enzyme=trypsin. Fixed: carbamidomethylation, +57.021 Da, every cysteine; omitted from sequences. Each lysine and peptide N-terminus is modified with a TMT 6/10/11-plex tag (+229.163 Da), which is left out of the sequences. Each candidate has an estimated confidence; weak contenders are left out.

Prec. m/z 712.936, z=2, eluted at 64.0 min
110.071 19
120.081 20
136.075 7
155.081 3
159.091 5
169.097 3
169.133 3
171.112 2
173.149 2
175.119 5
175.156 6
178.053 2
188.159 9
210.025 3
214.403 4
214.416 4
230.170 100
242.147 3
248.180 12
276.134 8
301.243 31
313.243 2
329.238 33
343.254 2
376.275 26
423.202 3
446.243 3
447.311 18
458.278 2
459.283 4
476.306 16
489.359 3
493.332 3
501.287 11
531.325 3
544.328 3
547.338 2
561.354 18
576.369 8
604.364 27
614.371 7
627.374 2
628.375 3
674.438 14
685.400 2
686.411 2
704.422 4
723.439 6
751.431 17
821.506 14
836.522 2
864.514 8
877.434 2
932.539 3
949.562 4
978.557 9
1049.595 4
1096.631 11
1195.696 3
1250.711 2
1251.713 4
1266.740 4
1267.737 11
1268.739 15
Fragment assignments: 376.275 -> y1, 447.311 -> y2, 561.354 -> y3, 674.438 -> y4, 821.506 -> y5, 949.562 -> y6, 1096.631 -> y7, 329.238 -> b1, 476.306 -> b2, 604.364 -> b3, 751.431 -> b4, 864.514 -> b5, 978.557 -> b6, 1049.595 -> b7, 544.328 -> y3-NH3, 932.539 -> y6-NH3, 301.243 -> a1, 576.369 -> a3, 723.439 -> a4, 836.522 -> a5, 704.422 -> parent-NH3^2+, 276.134 -> FQ internal, 423.202 -> FQF internal, 120.081 -> imm(F), 230.170 -> cleaved tag
Assignment: VFQFLNAK
Certainty: 99%
Modified residues: only the fixed ones | Elemental formula: C63[13C]8H111N13[15N]2O15 | Share of listed intensity explained: 69% | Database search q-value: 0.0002 | From protein: Large ribosomal subunit protein eL24 (RPL24, P83731) | Residues: 28-35 | Residues whose order the peaks leave open: none